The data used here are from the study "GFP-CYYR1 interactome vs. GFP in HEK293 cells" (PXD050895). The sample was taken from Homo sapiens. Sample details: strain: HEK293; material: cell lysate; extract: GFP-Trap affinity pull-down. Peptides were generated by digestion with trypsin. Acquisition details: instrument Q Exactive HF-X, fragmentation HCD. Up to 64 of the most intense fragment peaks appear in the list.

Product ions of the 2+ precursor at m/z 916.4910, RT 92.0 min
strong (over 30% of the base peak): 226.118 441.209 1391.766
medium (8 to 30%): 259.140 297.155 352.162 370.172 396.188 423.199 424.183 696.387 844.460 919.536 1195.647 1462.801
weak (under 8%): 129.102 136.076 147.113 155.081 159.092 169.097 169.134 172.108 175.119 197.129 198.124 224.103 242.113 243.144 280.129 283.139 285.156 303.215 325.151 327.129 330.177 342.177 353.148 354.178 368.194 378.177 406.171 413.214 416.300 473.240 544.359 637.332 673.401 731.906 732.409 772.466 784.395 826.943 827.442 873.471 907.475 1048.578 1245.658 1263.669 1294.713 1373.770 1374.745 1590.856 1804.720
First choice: SGPQAPVFEFVEQLRK
Chance of being right: 0.99
Close rivals: none
Chemical formula: C84H130N22O24
Monoisotopic mass: 1830.9628 Da
Precursor mass error: +2.5 ppm
Bond coverage: 14 of 15
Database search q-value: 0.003
From protein: Fatty acid synthase (FASN, P49327)
Location: 652-667
Species: Homo sapiens
Cleavage: one end was not made by the enzyme
Explained peaks: 129.10 -> y1-H2O+, 147.11 -> y1+, 155.08 -> internal GP, 169.10 -> internal AP, 169.13 -> internal PV-CO, 197.13 -> internal PV, 198.12 -> internal PQ-CO, 224.10 -> b3-H2O+, 226.12 -> internal PQ, 242.11 -> b3+, 283.14 -> internal GPQ, 297.16 -> internal PQA, 303.22 -> y2+, 342.18 -> a4+, 352.16 -> b4-H2O+, 353.15 -> b4-NH3+, 354.18 -> internal GPQA, 370.17 -> b4+, 413.21 -> a5+, 416.30 -> y3+, 423.20 -> b5-H2O+, 424.18 -> b5-NH3+, 441.21 -> b5+, 473.24 -> internal PVFE, 544.36 -> y4+, 637.33 -> b7+, 673.40 -> y5+, 696.39 -> y11++, 731.91 -> y12++, 732.41 -> y12++ iso1, 772.47 -> y6+, 784.40 -> b8+, 844.46 -> y14++, 907.48 -> prec-H2O++, 919.54 -> y7+, 1048.58 -> y8+, 1195.65 -> y9+, 1294.71 -> y10+, 1373.77 -> y11-H2O+, 1374.75 -> y11-NH3+, 1391.77 -> y11+, 1462.80 -> y12+, 1590.86 -> y13+